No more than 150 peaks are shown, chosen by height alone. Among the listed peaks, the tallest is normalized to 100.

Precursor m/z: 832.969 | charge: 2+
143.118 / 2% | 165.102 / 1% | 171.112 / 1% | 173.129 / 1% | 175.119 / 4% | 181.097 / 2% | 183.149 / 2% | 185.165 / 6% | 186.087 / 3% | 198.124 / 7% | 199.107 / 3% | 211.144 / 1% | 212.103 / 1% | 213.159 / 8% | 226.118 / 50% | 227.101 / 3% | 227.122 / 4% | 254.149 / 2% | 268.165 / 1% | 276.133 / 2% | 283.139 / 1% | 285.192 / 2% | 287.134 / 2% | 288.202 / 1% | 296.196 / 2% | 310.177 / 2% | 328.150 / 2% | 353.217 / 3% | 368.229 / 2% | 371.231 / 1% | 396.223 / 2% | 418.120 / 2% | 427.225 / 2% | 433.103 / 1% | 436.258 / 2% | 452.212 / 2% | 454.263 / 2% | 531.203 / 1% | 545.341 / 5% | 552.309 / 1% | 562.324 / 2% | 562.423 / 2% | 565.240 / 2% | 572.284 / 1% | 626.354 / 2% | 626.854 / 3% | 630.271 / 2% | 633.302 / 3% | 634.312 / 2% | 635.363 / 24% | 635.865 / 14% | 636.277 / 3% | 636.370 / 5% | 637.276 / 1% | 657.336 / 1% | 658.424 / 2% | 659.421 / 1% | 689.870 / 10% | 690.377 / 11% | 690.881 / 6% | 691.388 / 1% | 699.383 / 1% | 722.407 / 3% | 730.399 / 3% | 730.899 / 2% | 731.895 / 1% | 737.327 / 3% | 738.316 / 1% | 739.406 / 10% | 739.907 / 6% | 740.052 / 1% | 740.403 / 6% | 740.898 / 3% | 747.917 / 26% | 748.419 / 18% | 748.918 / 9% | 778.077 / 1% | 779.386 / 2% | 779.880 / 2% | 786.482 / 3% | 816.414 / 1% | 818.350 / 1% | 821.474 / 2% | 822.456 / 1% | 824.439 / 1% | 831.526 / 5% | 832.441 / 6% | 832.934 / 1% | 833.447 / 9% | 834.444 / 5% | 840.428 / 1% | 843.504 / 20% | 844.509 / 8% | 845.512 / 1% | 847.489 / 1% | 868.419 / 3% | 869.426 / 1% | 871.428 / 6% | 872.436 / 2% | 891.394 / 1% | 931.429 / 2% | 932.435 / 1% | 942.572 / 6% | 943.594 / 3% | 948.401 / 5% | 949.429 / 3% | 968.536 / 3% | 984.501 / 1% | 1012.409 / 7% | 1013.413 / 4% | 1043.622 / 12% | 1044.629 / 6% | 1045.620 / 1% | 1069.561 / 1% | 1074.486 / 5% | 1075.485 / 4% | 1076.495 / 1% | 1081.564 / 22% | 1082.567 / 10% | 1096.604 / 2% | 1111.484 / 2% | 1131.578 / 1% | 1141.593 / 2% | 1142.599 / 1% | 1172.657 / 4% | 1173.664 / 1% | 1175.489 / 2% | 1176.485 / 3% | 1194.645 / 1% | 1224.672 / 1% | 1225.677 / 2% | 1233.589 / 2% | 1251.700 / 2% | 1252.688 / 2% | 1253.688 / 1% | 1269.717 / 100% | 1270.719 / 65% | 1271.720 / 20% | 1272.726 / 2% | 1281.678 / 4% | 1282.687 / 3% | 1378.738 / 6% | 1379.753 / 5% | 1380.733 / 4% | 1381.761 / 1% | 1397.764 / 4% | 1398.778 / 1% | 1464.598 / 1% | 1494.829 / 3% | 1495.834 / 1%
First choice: GLPQPETVGQLGTVLR (very strong, 99%)
Chemical formula: C73H125N21O23; Calculated monoisotopic mass: 1663.9257 Da; Bond coverage: 12 of 15; Protein match: Myeloperoxidase (MPO, P05164); Protein positions: 607-622; Protein's organism: Homo sapiens; Measured neutral mass: 1663.923 Da
Labelled peaks: {"1269.72": "y12", "1270.72": "y12 iso1", "226.12": "internal-PQ", "747.92": "y14++", "635.36": "y12++", "1271.72": "y12 iso2", "843.50": "y8", "748.42": "y14++ iso1", "635.87": "y12++ iso1", "1043.62": "y10", "739.41": "y14-NH3++", "748.92": "y14++ iso2", "213.16": "internal-VL", "844.51": "y8 iso1", "198.12": "internal-PQ-CO", "942.57": "y9", "1044.63": "y10 iso1", "185.17": "internal-VL-CO", "739.91": "y14-NH3++ iso1", "740.40": "y14-NH3++ iso2", "636.37": "y12++ iso2", "545.34": "y5", "175.12": "y1", "227.12": "internal-PQ iso1", "1397.76": "y13", "1172.66": "y11", "186.09": "internal-GQ", "1494.83": "y14", "740.90": "y14-NH3++ iso3", "626.85": "y12-NH3++", "786.48": "y7", "199.11": "internal-PE-CO", "227.10": "internal-PE", "658.42": "y6", "328.15": "internal-PET", "626.35": "y12-H2O++", "1251.70": "y12-H2O", "396.22": "b4", "1272.73": "y12 iso3", "452.21": "internal-PQPE", "143.12": "a2", "436.26": "internal-LPQP", "183.15": "internal-LP-CO", "368.23": "a4", "371.23": "internal-LGTV", "1398.78": "y13 iso1", "268.17": "b3", "1173.66": "y11 iso1", "1495.83": "y14 iso1", "211.14": "internal-LP", "171.11": "b2", "659.42": "y6 iso1", "845.51": "y8 iso2", "288.20": "y2"}

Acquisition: The sample material stems from Homo sapiens. The experiment used HCD for fragmentation.